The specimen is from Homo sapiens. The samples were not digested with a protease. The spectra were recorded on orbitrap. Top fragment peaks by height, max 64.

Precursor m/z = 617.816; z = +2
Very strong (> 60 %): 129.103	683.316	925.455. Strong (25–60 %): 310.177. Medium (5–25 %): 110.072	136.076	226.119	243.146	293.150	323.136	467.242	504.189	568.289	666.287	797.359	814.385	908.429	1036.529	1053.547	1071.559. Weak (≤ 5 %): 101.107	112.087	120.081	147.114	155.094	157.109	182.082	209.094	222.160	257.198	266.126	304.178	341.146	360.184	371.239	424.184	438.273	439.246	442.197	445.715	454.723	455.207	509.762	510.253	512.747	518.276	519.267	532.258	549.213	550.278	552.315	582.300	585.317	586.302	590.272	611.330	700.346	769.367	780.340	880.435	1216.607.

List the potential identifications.
RFYTDNKKY
Match probability: 99%
Also possible: none in contention

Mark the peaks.
y1 182.082
y2 310.177
y3 438.273
y4 552.315
b2 304.178
b3 467.242
b4 568.289
b5 683.316
b6 797.359
b7 925.455
b8 1053.547
y2-NH3 293.150
b4-H2O 550.278
b5-NH3 666.287
b6-NH3 780.340
b7-NH3 908.429
b8-NH3 1036.529
b8-H2O^2 518.276
a3 439.246
a6 769.367
int. NK 243.146
int. KK 257.198
int. NKK 371.239
imm K 101.107
imm R-NH3 112.087
imm F 120.081
imm Y 136.076

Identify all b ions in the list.
b2, b3, b4, b5, b6, b7 and b8.

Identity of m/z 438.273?
m/z 438.273: y3, the last 3 residues (KKY), charge 1+.